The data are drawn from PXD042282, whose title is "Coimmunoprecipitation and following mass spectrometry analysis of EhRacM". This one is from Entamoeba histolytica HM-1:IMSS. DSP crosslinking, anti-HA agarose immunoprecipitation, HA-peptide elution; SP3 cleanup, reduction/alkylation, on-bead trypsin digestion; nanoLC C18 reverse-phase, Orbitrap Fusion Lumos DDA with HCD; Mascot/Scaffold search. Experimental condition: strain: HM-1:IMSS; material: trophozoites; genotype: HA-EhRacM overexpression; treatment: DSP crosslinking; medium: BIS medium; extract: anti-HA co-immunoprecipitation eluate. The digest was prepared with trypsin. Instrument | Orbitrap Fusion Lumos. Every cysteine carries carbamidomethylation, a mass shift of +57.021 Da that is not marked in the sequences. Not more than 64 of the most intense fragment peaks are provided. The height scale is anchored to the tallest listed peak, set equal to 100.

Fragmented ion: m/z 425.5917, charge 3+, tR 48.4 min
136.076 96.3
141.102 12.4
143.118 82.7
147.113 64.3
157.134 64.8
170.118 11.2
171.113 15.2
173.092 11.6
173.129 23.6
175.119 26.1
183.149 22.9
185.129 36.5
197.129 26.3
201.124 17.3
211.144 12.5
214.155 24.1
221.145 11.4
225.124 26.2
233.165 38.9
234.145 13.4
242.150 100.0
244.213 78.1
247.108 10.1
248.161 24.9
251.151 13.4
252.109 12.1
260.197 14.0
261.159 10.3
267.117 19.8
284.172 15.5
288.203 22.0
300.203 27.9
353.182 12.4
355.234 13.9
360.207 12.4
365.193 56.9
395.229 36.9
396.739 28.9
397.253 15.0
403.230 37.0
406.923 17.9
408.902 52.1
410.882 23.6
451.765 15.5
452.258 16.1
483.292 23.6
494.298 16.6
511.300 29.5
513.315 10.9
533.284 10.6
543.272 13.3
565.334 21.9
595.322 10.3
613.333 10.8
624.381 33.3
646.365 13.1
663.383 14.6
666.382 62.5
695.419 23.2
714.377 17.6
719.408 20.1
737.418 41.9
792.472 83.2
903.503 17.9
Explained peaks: y1 = 147.113, y2 = 260.197, y3 = 397.253, y4 = 511.300, y5 = 624.381, y6 = 695.419, y7 = 792.472, y7++ = 396.739, b2 = 242.150, b3 = 355.234, b4 = 483.292, y8-NH3 = 903.503, y8-NH3++ = 452.258, b2-NH3 = 225.124, a2 = 214.155, int INH = 365.193, int PAINH = 533.284, int PAINHL = 646.365
Call: IQIQPAINHLK [very strong, 99%]
Mods: none | Monoisotopic mass: 1273.7507 Da | Error: +2.0 ppm